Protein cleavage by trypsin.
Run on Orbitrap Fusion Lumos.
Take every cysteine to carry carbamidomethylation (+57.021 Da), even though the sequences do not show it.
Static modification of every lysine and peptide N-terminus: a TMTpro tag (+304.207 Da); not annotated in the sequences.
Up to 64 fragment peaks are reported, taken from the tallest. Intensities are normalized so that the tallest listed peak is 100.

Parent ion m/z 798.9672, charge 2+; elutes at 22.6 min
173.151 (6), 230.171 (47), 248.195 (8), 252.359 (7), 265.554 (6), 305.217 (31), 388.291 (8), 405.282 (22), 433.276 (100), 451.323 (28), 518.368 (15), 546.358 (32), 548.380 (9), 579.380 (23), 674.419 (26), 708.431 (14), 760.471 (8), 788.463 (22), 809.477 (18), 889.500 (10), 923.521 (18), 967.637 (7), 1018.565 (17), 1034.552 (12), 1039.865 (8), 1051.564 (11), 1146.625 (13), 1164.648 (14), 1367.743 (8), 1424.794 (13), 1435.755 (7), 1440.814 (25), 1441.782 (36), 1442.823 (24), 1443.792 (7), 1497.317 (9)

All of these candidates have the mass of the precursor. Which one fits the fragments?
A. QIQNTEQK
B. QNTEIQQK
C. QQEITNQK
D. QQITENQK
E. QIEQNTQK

A. The number of matched b and y ions is 14 for A, 6 for B, 6 for C, 8 for D and 8 for E.

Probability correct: 0.99
Peaks accounted for:
- 305.217: tag ion
- 405.282: a1
- 433.276: b1
- 451.323: y1
- 518.368: a2
- 546.358: b2
- 579.380: y2
- 674.419: b3
- 708.431: y3
- 760.471: a4
- 788.463: b4
- 809.477: y4
- 889.500: b5
- 923.521: y5
- 1018.565: b6
- 1034.552: y6-NH3
- 1051.564: y6
- 1146.625: b7
- 1164.648: y7